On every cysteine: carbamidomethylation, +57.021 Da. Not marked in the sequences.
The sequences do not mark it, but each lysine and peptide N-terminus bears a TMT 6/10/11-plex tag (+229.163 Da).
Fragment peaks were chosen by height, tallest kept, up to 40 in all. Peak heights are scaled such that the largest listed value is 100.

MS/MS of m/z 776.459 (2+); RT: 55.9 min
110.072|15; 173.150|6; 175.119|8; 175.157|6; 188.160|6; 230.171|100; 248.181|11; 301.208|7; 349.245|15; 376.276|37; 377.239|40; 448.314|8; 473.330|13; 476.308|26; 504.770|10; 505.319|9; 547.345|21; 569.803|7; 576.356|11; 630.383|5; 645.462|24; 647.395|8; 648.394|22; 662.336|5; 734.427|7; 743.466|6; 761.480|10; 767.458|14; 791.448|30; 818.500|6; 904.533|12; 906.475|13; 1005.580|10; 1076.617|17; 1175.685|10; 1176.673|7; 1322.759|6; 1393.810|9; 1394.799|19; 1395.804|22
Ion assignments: tag ion (230.171), a1 (349.245), y1 (376.276), b1 (377.239), a2 (448.314), b2 (476.308), y2 (505.319), b3 (547.345), y3 (576.356), b4-H2O (630.383), y4 (647.395), b4 (648.394), y5 (734.427), b5-H2O (743.466), b5 (761.480), p-H2O^2 (767.458), y6 (791.448), b6 (818.500), y7 (904.533), y8 (1005.580), y9 (1076.617), y10 (1175.685)
Peptide call: FVATIGSAAEK, 90%
Chemical formula: C65[13C]8H120N14[15N]2O20; Monoisotopic mass: 1550.9074 Da; Explained intensity: 69%; Cleavages seen: 10 of 10; Protein: Tyrosine-protein kinase (SYK, I3JZ29); Protein positions: 276-286; Neutral mass: 1550.903 Da

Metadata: Organism: Oreochromis niloticus niloticus. The sample: fraction: 5. Proteolysis: trypsin. Acquisition: HCD on Q Exactive.